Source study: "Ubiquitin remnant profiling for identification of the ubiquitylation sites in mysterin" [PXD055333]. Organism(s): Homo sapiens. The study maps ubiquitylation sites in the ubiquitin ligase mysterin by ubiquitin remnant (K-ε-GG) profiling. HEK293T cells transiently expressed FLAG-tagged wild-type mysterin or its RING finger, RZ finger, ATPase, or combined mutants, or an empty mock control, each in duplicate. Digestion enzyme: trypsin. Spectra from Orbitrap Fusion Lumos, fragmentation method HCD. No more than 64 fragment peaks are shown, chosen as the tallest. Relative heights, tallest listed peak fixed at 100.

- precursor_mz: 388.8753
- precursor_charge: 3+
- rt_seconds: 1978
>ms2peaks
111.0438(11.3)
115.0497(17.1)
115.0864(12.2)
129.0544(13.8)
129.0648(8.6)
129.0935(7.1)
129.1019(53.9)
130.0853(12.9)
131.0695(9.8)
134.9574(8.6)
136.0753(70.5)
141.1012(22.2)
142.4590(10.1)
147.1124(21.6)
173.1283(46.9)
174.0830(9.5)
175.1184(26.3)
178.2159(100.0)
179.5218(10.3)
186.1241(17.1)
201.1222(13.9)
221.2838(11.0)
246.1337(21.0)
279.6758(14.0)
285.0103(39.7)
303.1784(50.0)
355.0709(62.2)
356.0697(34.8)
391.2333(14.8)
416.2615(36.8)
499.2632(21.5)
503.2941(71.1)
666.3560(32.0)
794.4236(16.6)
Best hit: K(+114.04)QQYSIQR [secure, 99%]
Formula: C49H81N17O16; Monoisotopic mass: 1163.6047 Da; Protein: Ubiquitin-protein ligase E3C (UBE3C, Q15386); Protein positions: 63-70; Organism: Homo sapiens; Observed mass: 1163.604 Da
Ions assigned: {"136.08": "imm. Y", "175.12": "y_1", "303.18": "y_2", "416.26": "y_3", "499.26": "b_3", "503.29": "y_4", "666.36": "y_5", "794.42": "y_6"}